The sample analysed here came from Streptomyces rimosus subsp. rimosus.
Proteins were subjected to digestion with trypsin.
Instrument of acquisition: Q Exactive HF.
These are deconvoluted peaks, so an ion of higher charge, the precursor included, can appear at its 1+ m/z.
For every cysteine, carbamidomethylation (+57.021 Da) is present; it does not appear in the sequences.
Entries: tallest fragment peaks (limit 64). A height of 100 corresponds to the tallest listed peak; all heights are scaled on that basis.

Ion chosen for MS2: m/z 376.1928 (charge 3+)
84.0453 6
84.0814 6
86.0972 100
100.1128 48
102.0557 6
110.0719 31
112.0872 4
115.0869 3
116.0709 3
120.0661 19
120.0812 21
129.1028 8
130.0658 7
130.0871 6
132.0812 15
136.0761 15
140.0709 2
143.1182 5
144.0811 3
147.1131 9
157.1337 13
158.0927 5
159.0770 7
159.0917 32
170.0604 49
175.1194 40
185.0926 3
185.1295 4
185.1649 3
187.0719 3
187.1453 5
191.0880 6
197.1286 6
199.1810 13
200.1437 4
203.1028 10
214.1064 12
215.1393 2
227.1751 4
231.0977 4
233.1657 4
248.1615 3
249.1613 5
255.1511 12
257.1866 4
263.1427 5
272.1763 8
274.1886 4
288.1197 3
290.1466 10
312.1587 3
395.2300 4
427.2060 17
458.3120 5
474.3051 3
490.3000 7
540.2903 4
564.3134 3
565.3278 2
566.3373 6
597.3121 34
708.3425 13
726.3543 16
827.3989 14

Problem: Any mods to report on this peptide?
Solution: Modifications to report: none.

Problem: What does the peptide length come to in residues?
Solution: A total of 9 residues.

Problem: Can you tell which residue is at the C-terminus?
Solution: It is arginine (R).

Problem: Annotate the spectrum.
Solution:
175.12	y1 +R
290.15	y2 +D
427.21	y3 +H
214.11	y3 2+
540.29	y4 +L
597.31	y5 +G
726.35	y6 +E
827.40	y7 +T
158.09	y1-NH3
708.34	y6-H2O
272.18	a2
159.08	internal EG-CO
187.07	internal EG
187.15	internal LT-CO
197.13	internal LT-H2O
203.10	internal TE-CO
215.14	internal LT
231.10	internal TE
288.12	internal TEG
84.05	imm. E-H2O
86.10	imm. L/I
102.06	imm. E
110.07	imm. H
112.09	imm. R-NH3
159.09	imm. W

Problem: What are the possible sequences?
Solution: WLTEGLHDR
Posterior probability: 99%

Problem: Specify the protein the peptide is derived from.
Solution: Methionine--tRNA ligase (metG, A0ABY3Z3T8), residues 222 to 230.

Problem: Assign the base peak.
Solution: The signal at m/z 86.0972 is annotated imm. L/I: the immonium ion of leucine or isoleucine.